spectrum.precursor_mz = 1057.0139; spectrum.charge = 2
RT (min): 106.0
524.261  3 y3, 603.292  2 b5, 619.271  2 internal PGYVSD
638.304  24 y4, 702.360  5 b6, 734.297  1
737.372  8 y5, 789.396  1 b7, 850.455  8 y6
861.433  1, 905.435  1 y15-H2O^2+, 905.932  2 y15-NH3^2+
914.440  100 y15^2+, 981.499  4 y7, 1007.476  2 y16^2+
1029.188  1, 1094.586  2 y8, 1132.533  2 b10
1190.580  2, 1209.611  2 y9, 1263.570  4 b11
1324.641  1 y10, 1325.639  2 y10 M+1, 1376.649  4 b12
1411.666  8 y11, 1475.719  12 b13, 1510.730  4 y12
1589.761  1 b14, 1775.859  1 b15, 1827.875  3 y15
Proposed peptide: VWPGYVSDDLMLVNWYR
Confidence: 99%
Runners-up: none close
Formula: C100H141N23O26S; Explained intensity: 97%; Cleavages seen: 13 of 16; Precursor neutral mass: 2112.013 Da

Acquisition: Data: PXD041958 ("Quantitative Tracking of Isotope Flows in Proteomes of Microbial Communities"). Sample conditions: organism: acid mine drainage microbial community; material: biofilm; time: time point 0; setting: laboratory bioreactor, 40 °C, aerobic. Proteins were proteolysed with trypsin. MS2 spectra: CID, acquired on LTQ Orbitrap Velos.